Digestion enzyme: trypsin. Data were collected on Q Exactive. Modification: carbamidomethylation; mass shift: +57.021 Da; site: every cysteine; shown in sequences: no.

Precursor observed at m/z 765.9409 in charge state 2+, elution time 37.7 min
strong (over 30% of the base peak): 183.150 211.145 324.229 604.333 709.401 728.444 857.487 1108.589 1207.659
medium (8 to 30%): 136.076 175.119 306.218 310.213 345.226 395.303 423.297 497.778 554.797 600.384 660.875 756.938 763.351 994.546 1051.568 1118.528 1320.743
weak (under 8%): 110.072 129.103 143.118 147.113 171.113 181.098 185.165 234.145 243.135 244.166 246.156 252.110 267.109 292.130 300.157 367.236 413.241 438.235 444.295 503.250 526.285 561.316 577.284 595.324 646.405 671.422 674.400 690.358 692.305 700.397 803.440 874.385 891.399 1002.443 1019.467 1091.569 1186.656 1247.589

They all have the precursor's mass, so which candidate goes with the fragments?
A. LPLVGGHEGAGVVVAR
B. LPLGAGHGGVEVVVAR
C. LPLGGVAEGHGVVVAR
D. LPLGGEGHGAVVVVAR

It's A: LPLVGGHEGAGVVVAR. Matches among the b and y ions: 25 for A, 12 for B, 15 for C and 12 for D.

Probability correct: 99%
Fragment annotation: y(12) (1108.589); y(15)²⁺ (709.401); b(2) (211.145); y(8) (728.444); y(13)²⁺ (604.333); y(9) (857.487); b(3) (324.229); y(13) (1207.659); a(2) (183.150); y(11) (1051.568); y(14) (1320.743); y(10) (994.546); internal-PLV (310.213); y(12)²⁺ (554.797); p-H2O²⁺ (756.938); y(14)²⁺ (660.875); y(1) (175.119); a(4) (395.303); y(10)²⁺ (497.778); b(3)-H2O (306.218); b(4) (423.297); y(6) (600.384); y(3) (345.226); y(15)-H2O²⁺ (700.397); imm. H (110.072); y(2) (246.156); internal-VA (171.113); y(4) (444.295); y(7) (671.422); internal-PLVG (367.236); y(13)-H2O²⁺ (595.324); b(7) (674.400); a(7) (646.405); internal-PLVGGH (561.316); internal-VA-CO (143.118); y(11)²⁺ (526.285); b(8) (803.440); y(12)-NH3 (1091.569); b(13) (1186.656); internal-GGH (252.110); internal-HE (267.109)